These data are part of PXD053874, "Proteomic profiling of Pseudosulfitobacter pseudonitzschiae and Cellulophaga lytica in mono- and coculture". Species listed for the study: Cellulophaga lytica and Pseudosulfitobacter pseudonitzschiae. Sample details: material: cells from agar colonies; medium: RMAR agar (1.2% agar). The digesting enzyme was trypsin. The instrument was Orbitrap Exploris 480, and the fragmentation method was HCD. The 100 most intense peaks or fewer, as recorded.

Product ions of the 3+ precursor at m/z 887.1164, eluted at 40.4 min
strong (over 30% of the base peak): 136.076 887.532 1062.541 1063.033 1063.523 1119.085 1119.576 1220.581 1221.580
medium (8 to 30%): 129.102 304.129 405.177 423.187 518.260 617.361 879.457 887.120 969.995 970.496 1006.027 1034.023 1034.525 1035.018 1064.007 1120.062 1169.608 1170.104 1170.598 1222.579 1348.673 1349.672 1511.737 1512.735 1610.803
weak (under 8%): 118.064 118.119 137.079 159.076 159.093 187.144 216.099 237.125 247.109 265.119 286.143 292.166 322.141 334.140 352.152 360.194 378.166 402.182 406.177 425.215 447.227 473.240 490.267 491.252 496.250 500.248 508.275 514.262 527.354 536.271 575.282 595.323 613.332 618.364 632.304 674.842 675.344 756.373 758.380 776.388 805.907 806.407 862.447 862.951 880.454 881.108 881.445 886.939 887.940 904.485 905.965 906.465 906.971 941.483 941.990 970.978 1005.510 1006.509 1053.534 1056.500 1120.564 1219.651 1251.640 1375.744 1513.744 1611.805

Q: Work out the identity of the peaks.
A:
617.361,y(5)+
879.457,y(7)+ +FD
1220.581,y(10)+ +PED
1348.673,y(11)+ +K
674.842,y(11)++
1511.737,y(12)+ +Y
756.373,y(12)++
1610.803,y(13)+ +V
805.907,y(13)++
862.447,y(14)++ +I
905.965,y(15)++ +S
941.483,y(16)++ +A
969.995,y(17)++ +G
1005.510,y(18)++ +A
1034.023,y(19)++ +G
1062.541,y(20)++ +G
1119.085,y(21)++ +L
1169.608,y(22)++ +T
159.076,b(2)+ +AS
322.141,b(3)+ +Y
423.187,b(4)+ +T
536.271,b(5)+ +L
1053.534,y(20)-H2O++
304.129,b(3)-H2O+
405.177,b(4)-H2O+
518.260,b(5)-H2O+
575.282,b(6)-H2O+
632.304,b(7)-H2O+
508.275,a(5)+
881.108,prec-H2O+++
216.099,GAS internal
237.125,YT-CO internal
247.109,YT-H2O internal
265.119,YT internal
292.166,YK internal
334.140,SYT-H2O internal
352.152,SYT internal
136.076,immonium Y
137.079,immonium Y iso1
406.177,b(4)-H2O+ iso1
618.364,y(5)+ iso1
675.344,y(11)++ iso1
806.407,y(13)++ iso1
862.951,y(14)++ iso1
880.454,y(7)+ iso1
881.445,prec-H2O+++ iso1
906.465,y(15)++ iso1
906.971,y(15)++ iso2
941.990,y(16)++ iso1
970.496,y(17)++ iso1
1034.525,y(19)++ iso1
1035.018,y(19)++ iso2
1063.033,y(20)++ iso1
1170.104,y(22)++ iso1
1170.598,y(22)++ iso2
1221.580,y(10)+ iso1
1222.579,y(10)+ iso2
1349.672,y(11)+ iso1
1512.735,y(12)+ iso1
1513.744,y(12)+ iso2
1611.805,y(13)+ iso1

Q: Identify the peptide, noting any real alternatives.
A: ASYTLGGAGASIVYKPEDFDELLSR (confident)

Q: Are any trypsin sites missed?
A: No missed sites.

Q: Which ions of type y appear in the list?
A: y5, y7, y10, y11, y12, y13, y14, y15, y16, y17, y18, y19, y20, y21 and y22.

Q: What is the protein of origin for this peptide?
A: Carbamoyl-phosphate synthase, large subunit (Celly_0164, F0RGH4, Cellulophaga lytica), residues 171 to 195.

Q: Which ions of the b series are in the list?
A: b2, b3, b4 and b5.